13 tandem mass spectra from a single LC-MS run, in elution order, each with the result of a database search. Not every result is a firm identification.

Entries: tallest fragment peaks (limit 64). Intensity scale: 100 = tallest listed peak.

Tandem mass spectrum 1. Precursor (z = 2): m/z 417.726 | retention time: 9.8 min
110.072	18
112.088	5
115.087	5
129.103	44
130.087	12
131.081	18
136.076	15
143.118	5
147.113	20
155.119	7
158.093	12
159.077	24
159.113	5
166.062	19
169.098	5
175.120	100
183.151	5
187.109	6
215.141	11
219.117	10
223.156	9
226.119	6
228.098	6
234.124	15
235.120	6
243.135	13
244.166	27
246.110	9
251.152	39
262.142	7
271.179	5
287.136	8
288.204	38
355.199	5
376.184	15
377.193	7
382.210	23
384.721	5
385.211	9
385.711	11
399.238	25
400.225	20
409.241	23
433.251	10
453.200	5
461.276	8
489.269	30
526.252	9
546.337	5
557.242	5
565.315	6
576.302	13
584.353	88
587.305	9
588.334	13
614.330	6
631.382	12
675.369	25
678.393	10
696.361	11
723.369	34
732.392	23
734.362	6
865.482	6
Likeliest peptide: TGSVLNDK selected as M+1 (0.99)
Modifications: none
Bond coverage: 7 of 7
Measured neutral mass: 833.437 Da (M+1 peak)
What each peak is: 129.103 -> y_1-H2O | 130.087 -> y_1-NH3 | 131.081 -> a_2 | 147.113 -> y_1 | 159.077 -> b_2 | 228.098 -> b_3-H2O | 246.110 -> b_3 | 262.142 -> y_2 | 376.184 -> y_3 | 489.269 -> y_4 | 588.334 -> y_5 | 675.369 -> y_6 | 732.392 -> y_7

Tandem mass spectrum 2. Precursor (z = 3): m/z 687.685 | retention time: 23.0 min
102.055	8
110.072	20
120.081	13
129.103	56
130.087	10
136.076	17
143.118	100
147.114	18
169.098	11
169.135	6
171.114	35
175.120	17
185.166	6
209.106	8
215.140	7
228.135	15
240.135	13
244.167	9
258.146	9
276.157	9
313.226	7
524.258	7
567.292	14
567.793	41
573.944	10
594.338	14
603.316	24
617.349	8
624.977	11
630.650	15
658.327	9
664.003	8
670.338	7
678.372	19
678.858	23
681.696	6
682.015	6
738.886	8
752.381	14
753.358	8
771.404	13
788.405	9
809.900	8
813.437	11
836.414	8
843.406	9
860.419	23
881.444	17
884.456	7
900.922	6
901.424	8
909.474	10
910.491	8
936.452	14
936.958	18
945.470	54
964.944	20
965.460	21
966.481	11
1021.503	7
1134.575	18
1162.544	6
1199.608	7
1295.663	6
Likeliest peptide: AVGITDHADASNYKDLIEK selected as M+1 (0.99)
Modifications: none
Bond coverage: 10 of 18
Measured neutral mass: 2060.033 Da (M+1 peak)
What each peak is: 102.055 -> Imm-E | 110.072 -> Imm-H | 129.103 -> y_1-H2O | 130.087 -> y_1-NH3 | 136.076 -> Imm-Y | 143.118 -> a_2 | 147.114 -> y_1 | 171.114 -> b_2 | 228.135 -> b_3 | 258.146 -> y_2-H2O | 276.157 -> y_2 | 617.349 -> y_5 | 630.650 -> y_17³⁺ | 752.381 -> y_13²⁺ | 809.900 -> y_14²⁺ | 836.414 -> b_16²⁺ | 860.419 -> y_15²⁺ | 936.452 -> y_17-H2O²⁺ | 936.958 -> y_17-NH3²⁺ | 945.470 -> y_17²⁺ | 1295.663 -> y_11

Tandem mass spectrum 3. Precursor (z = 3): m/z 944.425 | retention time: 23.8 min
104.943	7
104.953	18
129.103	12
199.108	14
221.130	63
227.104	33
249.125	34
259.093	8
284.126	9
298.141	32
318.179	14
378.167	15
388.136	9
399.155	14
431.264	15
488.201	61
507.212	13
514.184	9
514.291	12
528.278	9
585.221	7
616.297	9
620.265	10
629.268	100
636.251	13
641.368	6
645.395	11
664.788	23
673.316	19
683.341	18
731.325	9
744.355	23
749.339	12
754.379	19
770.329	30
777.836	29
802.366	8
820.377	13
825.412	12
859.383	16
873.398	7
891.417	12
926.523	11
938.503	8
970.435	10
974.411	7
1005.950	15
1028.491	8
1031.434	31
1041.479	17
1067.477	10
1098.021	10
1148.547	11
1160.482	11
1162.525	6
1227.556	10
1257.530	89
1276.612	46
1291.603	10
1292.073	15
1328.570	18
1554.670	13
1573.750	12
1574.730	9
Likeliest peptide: TFEEELAAKEQPEAPEGDDAGKPGEDA selected as M+1 (0.99)
Modifications: none
Bond coverage: 19 of 26
Measured neutral mass: 2830.253 Da (M+1 peak)
What each peak is: 199.108 -> int PE-CO | 221.130 -> a_2 | 227.104 -> int PE | 249.125 -> b_2 | 259.093 -> int EE | 284.126 -> int PEG | 298.141 -> int PEA | 378.167 -> b_3 | 388.136 -> int EEE | 399.155 -> int PEGD | 488.201 -> y_5 | 507.212 -> b_4 | 514.184 -> int PEGDD | 585.221 -> int PEGDDA | 616.297 -> y_6 | 620.265 -> y_13-H2O²⁺ | 629.268 -> y_13²⁺ | 636.251 -> b_5 | 664.788 -> y_14²⁺ | 673.316 -> y_7 | 731.325 -> b_6-H2O | 744.355 -> y_8 | 749.339 -> b_6 | 777.836 -> y_16²⁺ | 802.366 -> b_7-H2O | 820.377 -> b_7 | 859.383 -> y_9 | 873.398 -> b_8-H2O | 891.417 -> b_8 | 970.435 -> y_19²⁺ | 974.411 -> y_10 | 1005.950 -> y_20²⁺ | 1031.434 -> y_11 | 1041.479 -> y_21²⁺ | 1098.021 -> y_22²⁺ | 1148.547 -> b_10 | 1160.482 -> y_12 | 1162.525 -> y_23²⁺ | 1257.530 -> y_13 | 1276.612 -> b_11 | 1328.570 -> y_14 | 1554.670 -> y_16 | 1573.750 -> b_14

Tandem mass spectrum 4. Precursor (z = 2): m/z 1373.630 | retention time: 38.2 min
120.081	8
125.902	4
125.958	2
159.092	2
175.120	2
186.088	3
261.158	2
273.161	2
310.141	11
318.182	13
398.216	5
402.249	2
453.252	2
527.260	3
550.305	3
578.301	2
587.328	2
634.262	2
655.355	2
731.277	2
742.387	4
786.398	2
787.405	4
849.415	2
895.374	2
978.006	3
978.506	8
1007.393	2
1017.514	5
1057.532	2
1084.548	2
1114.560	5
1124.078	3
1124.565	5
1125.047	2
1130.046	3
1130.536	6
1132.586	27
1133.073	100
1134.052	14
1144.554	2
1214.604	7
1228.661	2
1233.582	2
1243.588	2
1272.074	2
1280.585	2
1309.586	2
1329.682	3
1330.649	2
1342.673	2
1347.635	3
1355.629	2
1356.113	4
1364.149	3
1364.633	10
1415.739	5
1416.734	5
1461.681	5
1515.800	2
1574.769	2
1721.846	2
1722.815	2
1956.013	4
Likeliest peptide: GQWDFNFEFLNNTDFQSKEHGGK selected as M+1 (0.99)
Modifications: none
Bond coverage: 14 of 22
Measured neutral mass: 2745.245 Da (M+1 peak)
What each peak is: 120.081 -> Imm-F | 159.092 -> Imm-W | 186.088 -> b_2 | 261.158 -> y_3 | 398.216 -> y_4 | 527.260 -> y_5 | 634.262 -> b_5 | 655.355 -> y_6 | 731.277 -> b_6-NH3 | 742.387 -> y_7 | 895.374 -> b_7 | 1007.393 -> b_8-NH3 | 1017.514 -> y_9 | 1233.582 -> y_11 | 1272.074 -> y_21-NH3²⁺ | 1280.585 -> y_21²⁺ | 1347.635 -> y_12 | 1461.681 -> y_13 | 1574.769 -> y_14 | 1721.846 -> y_15

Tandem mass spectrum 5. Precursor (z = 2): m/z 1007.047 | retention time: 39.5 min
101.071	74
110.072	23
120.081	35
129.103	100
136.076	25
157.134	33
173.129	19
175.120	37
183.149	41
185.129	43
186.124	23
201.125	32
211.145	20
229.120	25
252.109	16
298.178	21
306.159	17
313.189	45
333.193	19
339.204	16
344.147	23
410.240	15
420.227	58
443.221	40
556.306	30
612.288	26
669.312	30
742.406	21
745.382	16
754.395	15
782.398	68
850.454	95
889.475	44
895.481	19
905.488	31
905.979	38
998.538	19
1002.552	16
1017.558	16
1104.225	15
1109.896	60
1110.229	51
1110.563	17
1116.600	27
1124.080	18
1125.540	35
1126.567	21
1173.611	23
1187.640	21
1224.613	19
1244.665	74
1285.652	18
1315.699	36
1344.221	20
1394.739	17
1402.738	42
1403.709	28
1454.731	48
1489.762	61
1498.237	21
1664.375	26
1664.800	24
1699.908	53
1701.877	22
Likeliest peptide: ALQPISSAGANIFSVIHMR selected as M+1 (0.99)
Modifications: none
Bond coverage: 16 of 18
Measured neutral mass: 2012.079 Da (M+1 peak)
What each peak is: 101.071 -> Imm-Q | 110.072 -> Imm-H | 120.081 -> Imm-F | 157.134 -> a_2 | 173.129 -> int IS-CO | 175.120 -> y_1 | 183.149 -> int PI-CO | 185.129 -> b_2 | 201.125 -> int IS | 211.145 -> int PI | 298.178 -> int PIS | 306.159 -> y_2 | 313.189 -> b_3 | 339.204 -> int LQP | 410.240 -> b_4 | 443.221 -> y_3 | 556.306 -> y_4 | 742.406 -> y_6 | 745.382 -> y_14²⁺ | 850.454 -> y_16²⁺ | 889.475 -> y_7 | 905.488 -> y_17-H2O²⁺ | 905.979 -> y_17-NH3²⁺ | 1002.552 -> y_8 | 1116.600 -> y_9 | 1187.640 -> y_10 | 1244.665 -> y_11 | 1315.699 -> y_12 | 1402.738 -> y_13 | 1489.762 -> y_14 | 1699.908 -> y_16

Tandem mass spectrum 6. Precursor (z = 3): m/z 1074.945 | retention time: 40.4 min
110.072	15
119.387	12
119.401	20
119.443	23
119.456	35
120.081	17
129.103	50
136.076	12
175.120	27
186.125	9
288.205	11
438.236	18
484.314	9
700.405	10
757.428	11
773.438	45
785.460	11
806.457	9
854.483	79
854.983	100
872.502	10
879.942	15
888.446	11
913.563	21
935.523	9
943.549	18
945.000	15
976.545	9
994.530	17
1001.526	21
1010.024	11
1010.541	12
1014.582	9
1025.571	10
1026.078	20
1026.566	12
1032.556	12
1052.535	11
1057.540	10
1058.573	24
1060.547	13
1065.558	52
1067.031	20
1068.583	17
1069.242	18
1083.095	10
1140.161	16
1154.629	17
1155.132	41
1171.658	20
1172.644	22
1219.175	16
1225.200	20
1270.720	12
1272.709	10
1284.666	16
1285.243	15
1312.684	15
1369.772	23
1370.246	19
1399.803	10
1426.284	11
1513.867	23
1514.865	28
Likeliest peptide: KLEIGLMKPFDQ(+0.98)LPPDKVLDAVPVVTAMR selected as M+1 (0.85)
Modifications: deamidation on Q12
Bond coverage: 16 of 28
Measured neutral mass: 3221.813 Da (M+1 peak)
What each peak is: 120.081 -> Imm-F | 175.120 -> y_1 | 438.236 -> int PPDK | 484.314 -> b_4 | 757.428 -> y_14²⁺ | 773.438 -> y_7 | 785.460 -> b_7 | 806.457 -> b_14²⁺ | 854.483 -> y_16²⁺ | 854.983 -> b_15²⁺ | 872.502 -> y_8 | 913.563 -> b_8 | 943.549 -> y_9 | 976.545 -> b_17²⁺ | 1026.078 -> b_18²⁺ | 1058.573 -> y_10 | 1068.583 -> precursor-H2O³⁺ | 1154.629 -> y_11-NH3 | 1155.132 -> y_21²⁺ | 1171.658 -> y_11 | 1219.175 -> y_22²⁺ | 1225.200 -> b_22²⁺ | 1270.720 -> y_12 | 1272.709 -> b_11 | 1284.666 -> y_23²⁺ | 1426.284 -> y_26²⁺ | 1513.867 -> y_14 | 1514.865 -> b_13

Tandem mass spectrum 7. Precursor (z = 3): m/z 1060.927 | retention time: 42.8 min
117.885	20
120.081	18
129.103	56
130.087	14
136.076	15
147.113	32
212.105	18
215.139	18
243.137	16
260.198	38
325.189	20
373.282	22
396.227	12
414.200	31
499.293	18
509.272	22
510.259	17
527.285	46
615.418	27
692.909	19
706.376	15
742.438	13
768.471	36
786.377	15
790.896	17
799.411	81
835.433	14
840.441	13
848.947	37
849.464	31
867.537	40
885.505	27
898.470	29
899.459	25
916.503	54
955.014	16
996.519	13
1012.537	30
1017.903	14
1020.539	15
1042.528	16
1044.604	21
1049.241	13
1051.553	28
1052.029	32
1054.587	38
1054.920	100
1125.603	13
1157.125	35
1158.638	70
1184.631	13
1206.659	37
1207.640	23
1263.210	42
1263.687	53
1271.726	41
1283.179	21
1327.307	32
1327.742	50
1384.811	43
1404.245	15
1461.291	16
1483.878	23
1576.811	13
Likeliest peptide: ELGNIKIVSDNLDADVVLINKGEDLEILK selected as M+1 (0.99)
Modifications: none
Bond coverage: 18 of 28
Measured neutral mass: 3179.759 Da (M+1 peak)
What each peak is: 129.103 -> y_1-H2O | 130.087 -> y_1-NH3 | 147.113 -> y_1 | 215.139 -> a_2 | 243.137 -> b_2 | 260.198 -> y_2 | 373.282 -> y_3 | 414.200 -> b_4 | 499.293 -> a_5 | 509.272 -> b_5-H2O | 510.259 -> b_5-NH3 | 527.285 -> b_5 | 615.418 -> y_5 | 692.909 -> y_12²⁺ | 706.376 -> b_13²⁺ | 742.438 -> y_13²⁺ | 768.471 -> b_7 | 790.896 -> b_15-NH3²⁺ | 799.411 -> b_15²⁺ | 840.441 -> b_16-NH3²⁺ | 848.947 -> b_16²⁺ | 867.537 -> b_8 | 898.470 -> b_17²⁺ | 916.503 -> y_8 | 955.014 -> b_18²⁺ | 1044.604 -> y_9 | 1054.587 -> precursor-H2O³⁺ | 1054.920 -> precursor-NH3³⁺ | 1157.125 -> y_21²⁺ | 1158.638 -> y_10 | 1206.659 -> y_22²⁺ | 1263.210 -> y_23²⁺ | 1271.726 -> y_11 | 1283.179 -> b_24²⁺ | 1384.811 -> y_12 | 1404.245 -> b_26²⁺ | 1483.878 -> y_13

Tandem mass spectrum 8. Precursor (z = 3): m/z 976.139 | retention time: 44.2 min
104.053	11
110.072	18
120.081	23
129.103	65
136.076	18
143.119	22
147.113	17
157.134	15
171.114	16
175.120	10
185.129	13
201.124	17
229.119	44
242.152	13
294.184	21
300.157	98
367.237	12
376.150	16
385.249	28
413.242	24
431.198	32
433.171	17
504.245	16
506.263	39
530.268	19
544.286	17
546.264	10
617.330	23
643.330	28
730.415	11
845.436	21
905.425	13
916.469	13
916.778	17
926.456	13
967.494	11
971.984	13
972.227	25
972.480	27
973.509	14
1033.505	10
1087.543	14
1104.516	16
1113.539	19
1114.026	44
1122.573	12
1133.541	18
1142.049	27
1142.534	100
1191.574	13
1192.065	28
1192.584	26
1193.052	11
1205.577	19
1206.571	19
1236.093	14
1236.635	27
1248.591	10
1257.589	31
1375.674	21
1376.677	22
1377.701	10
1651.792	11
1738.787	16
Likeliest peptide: LDAIMVGPYDLSGSMGLTAQFDHPDFK selected as M+1 (0.70); LDAIMVGPYDLSGSMGLTAQ(+0.98)FDHPDFK (0.20)
The 1 Da shift has two readings: isotope or deamidation.
Measured neutral mass: 2925.395 Da (M+1 peak)
What each peak is (first sequence): 104.053 -> Imm-M | 110.072 -> Imm-H | 120.081 -> Imm-F | 129.103 -> y_1-H2O | 136.076 -> Imm-Y | 147.113 -> y_1 | 201.124 -> a_2 | 229.119 -> b_2 | 294.184 -> y_2 | 300.157 -> b_3 | 376.150 -> int PYD | 385.249 -> a_4 | 413.242 -> b_4 | 431.198 -> int DAIM | 506.263 -> y_4 | 544.286 -> b_5 | 643.330 -> y_5 | 905.425 -> y_7 | 1104.516 -> y_9 | 1113.539 -> y_20²⁺ | 1142.049 -> y_21²⁺ | 1191.574 -> y_22²⁺ | 1192.065 -> y_22²⁺+i | 1205.577 -> y_10 | 1206.571 -> y_10+i | 1248.591 -> y_23-NH3²⁺ | 1375.674 -> y_12 | 1376.677 -> y_12+i

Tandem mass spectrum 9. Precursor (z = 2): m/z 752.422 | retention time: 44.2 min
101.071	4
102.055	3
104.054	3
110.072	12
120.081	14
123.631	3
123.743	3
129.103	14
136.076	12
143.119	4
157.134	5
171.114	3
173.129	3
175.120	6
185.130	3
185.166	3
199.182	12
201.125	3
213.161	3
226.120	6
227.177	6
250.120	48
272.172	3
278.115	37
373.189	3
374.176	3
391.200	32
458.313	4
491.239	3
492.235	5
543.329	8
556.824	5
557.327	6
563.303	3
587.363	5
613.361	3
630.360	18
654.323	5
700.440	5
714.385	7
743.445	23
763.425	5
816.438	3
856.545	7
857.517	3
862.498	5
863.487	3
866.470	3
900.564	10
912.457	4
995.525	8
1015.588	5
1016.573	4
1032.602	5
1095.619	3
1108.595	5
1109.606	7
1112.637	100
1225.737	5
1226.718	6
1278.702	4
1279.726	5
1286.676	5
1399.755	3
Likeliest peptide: NYIPDSLLEIVAR selected as M+1 (0.99)
Modifications: none
Bond coverage: 8 of 12
Measured neutral mass: 1502.829 Da (M+1 peak)
What each peak is: 102.055 -> Imm-E | 136.076 -> Imm-Y | 143.119 -> int VA-CO | 171.114 -> int VA | 173.129 -> int SL-CO | 175.120 -> y_1 | 185.166 -> int IV-CO | 199.182 -> int LL-CO | 201.125 -> int SL | 213.161 -> int IV | 227.177 -> int LL | 250.120 -> a_2 | 278.115 -> b_2 | 373.189 -> b_3-H2O | 374.176 -> b_3-NH3 | 391.200 -> b_3 | 458.313 -> y_4 | 556.824 -> y_10²⁺ | 557.327 -> y_10²⁺+i | 587.363 -> y_5 | 613.361 -> y_11²⁺ | 700.440 -> y_6 | 900.564 -> y_8 | 1015.588 -> y_9 | 1095.619 -> y_10-NH3 | 1112.637 -> y_10 | 1225.737 -> y_11

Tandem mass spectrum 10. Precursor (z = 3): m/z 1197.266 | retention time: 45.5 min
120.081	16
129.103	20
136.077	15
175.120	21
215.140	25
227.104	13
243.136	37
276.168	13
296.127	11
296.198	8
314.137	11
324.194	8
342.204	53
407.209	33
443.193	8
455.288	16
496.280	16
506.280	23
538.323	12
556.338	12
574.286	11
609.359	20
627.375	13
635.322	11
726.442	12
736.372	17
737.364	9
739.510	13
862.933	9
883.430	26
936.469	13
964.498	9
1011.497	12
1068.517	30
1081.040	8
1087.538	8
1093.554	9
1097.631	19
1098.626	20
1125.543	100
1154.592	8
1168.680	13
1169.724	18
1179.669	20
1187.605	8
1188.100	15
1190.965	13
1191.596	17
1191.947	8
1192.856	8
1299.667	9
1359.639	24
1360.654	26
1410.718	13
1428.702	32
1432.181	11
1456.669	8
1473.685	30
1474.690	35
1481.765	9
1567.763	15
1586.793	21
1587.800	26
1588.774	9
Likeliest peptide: EIVITAVDEKSNEPESFILNYAGGQFTEVMTR selected as M+2 (0.50); EIVITAVDEKSNEPESFILN(+0.98)YAGGQFTEVMTR selected as M+1 (0.45)
The 1 Da shift has two readings: isotope or deamidation.
Measured neutral mass: 3588.776 Da (M+2 peak)
What each peak is (first sequence): 120.081 -> Imm-F | 136.077 -> Imm-Y | 175.120 -> y_1 | 215.140 -> a_2 | 227.104 -> int EP | 243.136 -> b_2 | 276.168 -> y_2 | 296.127 -> int PES-H2O | 314.137 -> int PES | 324.194 -> b_3-H2O | 342.204 -> b_3 | 407.209 -> y_3 | 455.288 -> b_4 | 506.280 -> y_4 | 538.323 -> b_5-H2O | 556.338 -> b_5 | 574.286 -> int PESFI | 609.359 -> b_6-H2O | 627.375 -> b_6 | 635.322 -> y_5 | 726.442 -> b_7 | 736.372 -> y_6 | 883.430 -> y_7 | 1011.497 -> y_8 | 1068.517 -> y_9 | 1125.543 -> y_10 | 1187.605 -> b_21-H2O²⁺ | 1188.100 -> b_21-NH3²⁺ | 1359.639 -> y_12 | 1410.718 -> b_13-H2O | 1456.669 -> y_13-NH3 | 1473.685 -> y_13 | 1474.690 -> y_13+i

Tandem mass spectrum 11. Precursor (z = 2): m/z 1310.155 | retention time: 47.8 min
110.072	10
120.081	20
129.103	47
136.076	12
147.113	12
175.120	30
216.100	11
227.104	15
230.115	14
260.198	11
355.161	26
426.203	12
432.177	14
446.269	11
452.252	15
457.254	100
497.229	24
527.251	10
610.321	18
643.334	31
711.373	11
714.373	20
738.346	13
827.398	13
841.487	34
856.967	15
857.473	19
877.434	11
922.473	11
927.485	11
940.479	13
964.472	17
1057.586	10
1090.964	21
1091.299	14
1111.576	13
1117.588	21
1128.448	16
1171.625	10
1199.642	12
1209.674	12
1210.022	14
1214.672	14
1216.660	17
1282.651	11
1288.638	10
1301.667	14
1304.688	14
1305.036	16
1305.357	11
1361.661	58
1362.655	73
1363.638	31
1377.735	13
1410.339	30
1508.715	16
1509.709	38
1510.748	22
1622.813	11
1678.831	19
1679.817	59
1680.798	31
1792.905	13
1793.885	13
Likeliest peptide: TQTPEQAAIGLFPNWSYAWPANR selected as M+1 (0.98)
Modifications: none
Bond coverage: 10 of 22
Measured neutral mass: 2618.295 Da (M+1 peak)
What each peak is: 120.081 -> Imm-F | 136.076 -> Imm-Y | 175.120 -> y_1 | 230.115 -> b_2 | 355.161 -> int PEQ | 426.203 -> int PEQA | 457.254 -> y_4 | 610.321 -> int PEQAAI | 643.334 -> y_5 | 714.373 -> y_6 | 738.346 -> b_7-H2O | 827.398 -> b_8 | 877.434 -> y_7 | 922.473 -> b_9-H2O | 940.479 -> b_9 | 964.472 -> y_8 | 1508.715 -> y_12 | 1509.709 -> y_12+i | 1678.831 -> y_14

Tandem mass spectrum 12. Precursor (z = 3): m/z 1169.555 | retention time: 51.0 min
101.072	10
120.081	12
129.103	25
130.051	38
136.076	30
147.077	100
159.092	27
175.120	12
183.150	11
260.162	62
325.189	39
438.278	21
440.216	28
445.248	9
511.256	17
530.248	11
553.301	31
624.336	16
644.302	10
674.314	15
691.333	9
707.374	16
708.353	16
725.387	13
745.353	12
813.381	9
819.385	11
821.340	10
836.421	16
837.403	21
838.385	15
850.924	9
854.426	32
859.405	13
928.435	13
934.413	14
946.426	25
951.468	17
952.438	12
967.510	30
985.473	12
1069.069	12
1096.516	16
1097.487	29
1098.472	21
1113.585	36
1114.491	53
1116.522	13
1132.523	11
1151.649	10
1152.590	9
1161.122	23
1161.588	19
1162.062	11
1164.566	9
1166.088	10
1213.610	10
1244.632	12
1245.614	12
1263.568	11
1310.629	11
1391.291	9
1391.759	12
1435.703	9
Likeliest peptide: LYSVNMENYPVQDAYANSW(+15.99)MPINIDATEIQ selected as M+1 (0.45); LYSVNMENYPVQDAYANSWM(+15.99)PINIDATEIQ selected as M+1 (0.10)
These differ only in where the modification sits.
Measured neutral mass: 3505.643 Da (M+1 peak)
What each peak is (first sequence): 101.072 -> Imm-Q | 130.051 -> y_1-NH3 | 136.076 -> Imm-Y | 147.077 -> y_1 | 159.092 -> Imm-W | 260.162 -> y_2 | 325.189 -> int PVQ | 440.216 -> int PVQD | 445.248 -> b_4-H2O | 511.256 -> int PVQDA | 553.301 -> int PINID | 624.336 -> int PINIDA | 674.314 -> int PVQDAY | 1113.585 -> y_10 | 1114.491 -> b_9 | 1244.632 -> y_11 | 1310.629 -> b_11

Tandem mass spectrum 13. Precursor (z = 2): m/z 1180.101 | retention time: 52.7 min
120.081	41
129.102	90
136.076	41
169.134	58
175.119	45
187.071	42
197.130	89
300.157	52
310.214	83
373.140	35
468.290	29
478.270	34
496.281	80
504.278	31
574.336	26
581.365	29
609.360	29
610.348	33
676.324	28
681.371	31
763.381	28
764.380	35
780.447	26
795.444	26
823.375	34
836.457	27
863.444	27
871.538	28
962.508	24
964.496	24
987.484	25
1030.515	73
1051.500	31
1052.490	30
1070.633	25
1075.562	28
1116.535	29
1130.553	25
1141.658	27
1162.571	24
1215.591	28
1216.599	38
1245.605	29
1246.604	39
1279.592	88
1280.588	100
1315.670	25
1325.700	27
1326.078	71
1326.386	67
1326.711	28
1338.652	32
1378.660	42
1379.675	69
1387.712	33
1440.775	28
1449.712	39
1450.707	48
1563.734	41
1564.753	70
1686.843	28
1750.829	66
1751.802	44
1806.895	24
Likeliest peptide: EGIPVIWNAVVEEVM(+15.99)GDTEVR selected as M+1 (0.98)
Modifications: oxidation on M15
Bond coverage: 12 of 20
Measured neutral mass: 2358.187 Da (M+1 peak)
What each peak is: 175.119 -> y_1 | 187.071 -> b_2 | 300.157 -> b_3 | 310.214 -> int IPV | 478.270 -> b_5-H2O | 496.281 -> b_5 | 504.278 -> y_4 | 581.365 -> a_6 | 609.360 -> b_6 | 676.324 -> y_6 | 681.371 -> int PVIWNA | 795.444 -> b_7 | 823.375 -> y_7 | 962.508 -> b_9-H2O | 987.484 -> y_9-CH4SO | 1215.591 -> y_11-CH4SO | 1216.599 -> y_11-CH4SO+i | 1279.592 -> y_11 | 1280.588 -> y_11+i | 1378.660 -> y_12 | 1379.675 -> y_12+i | 1449.712 -> y_13 | 1450.707 -> y_13+i | 1563.734 -> y_14

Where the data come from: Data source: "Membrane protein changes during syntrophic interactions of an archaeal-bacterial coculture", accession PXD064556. The study covers Nitratidesulfovibrio vulgaris str. Hildenborough and Methanococcus maripaludis S2. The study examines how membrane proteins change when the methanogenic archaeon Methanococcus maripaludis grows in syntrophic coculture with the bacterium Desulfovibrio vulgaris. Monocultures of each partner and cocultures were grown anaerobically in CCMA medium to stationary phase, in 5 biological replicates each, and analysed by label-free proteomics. Conditions of this sample: material: whole cells; medium: CCMA medium, anaerobic, 37 °C; time: stationary phase. Proteolysis was carried out with trypsin. Instrument = Orbitrap Exploris 480; fragmentation = HCD.